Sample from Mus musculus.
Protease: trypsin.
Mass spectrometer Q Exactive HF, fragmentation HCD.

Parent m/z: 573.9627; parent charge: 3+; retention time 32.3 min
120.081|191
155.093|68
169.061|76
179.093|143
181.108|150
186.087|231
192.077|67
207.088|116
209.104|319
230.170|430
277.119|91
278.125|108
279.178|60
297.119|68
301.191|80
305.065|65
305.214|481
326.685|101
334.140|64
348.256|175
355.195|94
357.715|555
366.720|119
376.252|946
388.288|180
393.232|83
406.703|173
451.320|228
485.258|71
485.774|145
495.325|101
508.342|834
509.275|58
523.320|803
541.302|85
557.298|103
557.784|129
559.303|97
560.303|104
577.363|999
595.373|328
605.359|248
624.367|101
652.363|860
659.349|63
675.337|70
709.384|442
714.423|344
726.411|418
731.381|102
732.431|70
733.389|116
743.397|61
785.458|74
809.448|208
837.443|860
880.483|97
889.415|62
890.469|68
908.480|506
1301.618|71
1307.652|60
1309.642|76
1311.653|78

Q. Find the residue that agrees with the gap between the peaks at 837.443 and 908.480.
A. Between the peaks lies a gap of 71.037, matching alanine (A), for which the residue mass is 71.037.

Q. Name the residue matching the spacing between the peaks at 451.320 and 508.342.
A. Gap: 57.022 | Match: glycine (G) | Residue mass: 57.021

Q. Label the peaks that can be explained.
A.
577.363  y3-H3PO4
376.252  b1
837.443  b5
652.363  b3
508.342  y2
523.320  b2
357.715  y4-H3PO4(2+)
908.480  b6
305.214  whole tag
709.384  b4
714.423  y4-H3PO4
209.104  int. AH
186.087  int. GQ
451.320  y1
809.448  a5
120.081  imm. F
348.256  a1
406.703  y4(2+)
181.108  int. AH-CO
485.774  y7-H3PO4(2+)
557.784  b8-H3PO4(2+)
495.325  a2
624.367  a3
880.483  a6
277.119  int. FE
541.302  p-H3PO4(3+)
393.232  y5-H3PO4(2+)
785.458  y5-H3PO4
675.337  y3
890.469  b6-H2O
305.065  int. HS[+79.9663]
334.140  int. FEG

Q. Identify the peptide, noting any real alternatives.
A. [+304.2071]-AFEGQAHS[+79.9663]GK[+304.2071] (very high)

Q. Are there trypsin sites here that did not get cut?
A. No missed cleavages.